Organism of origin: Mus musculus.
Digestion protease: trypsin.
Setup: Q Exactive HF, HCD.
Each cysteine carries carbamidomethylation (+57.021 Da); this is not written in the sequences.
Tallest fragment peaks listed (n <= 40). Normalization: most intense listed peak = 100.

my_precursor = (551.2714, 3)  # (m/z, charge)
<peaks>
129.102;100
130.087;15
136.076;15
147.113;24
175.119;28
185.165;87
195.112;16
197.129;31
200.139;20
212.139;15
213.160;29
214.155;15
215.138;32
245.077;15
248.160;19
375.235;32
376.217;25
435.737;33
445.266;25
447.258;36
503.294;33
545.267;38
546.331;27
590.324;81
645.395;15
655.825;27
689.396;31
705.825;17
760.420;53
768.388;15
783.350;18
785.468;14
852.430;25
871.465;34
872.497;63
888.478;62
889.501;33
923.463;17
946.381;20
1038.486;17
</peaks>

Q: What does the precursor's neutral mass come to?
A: With 1.00728 as the proton mass, (m/z − 1.00728) × 3 = 1650.792 Da.

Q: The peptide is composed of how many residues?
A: The peptide has 14 residues.

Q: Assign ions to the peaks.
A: y1 +R (175.119); y3 +LS (375.235); y4 +Q (503.294); y5 +S (590.324); y6 +V (689.396); y7 +M[Dioxidation] (852.430); y8 +A (923.463); y9 +D (1038.486); y12^2+ +DEK (705.825); b7-NH3 (783.350); b8-NH3 (946.381); a2 (214.155); p-H2O^3+ (545.267)

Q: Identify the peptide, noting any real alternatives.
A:
#1 QLDEKDAM[Dioxidation]VSQLSR (90%)

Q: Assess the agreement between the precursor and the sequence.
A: Calculation gives m/z 551.2700, hence an error of +2.5 ppm.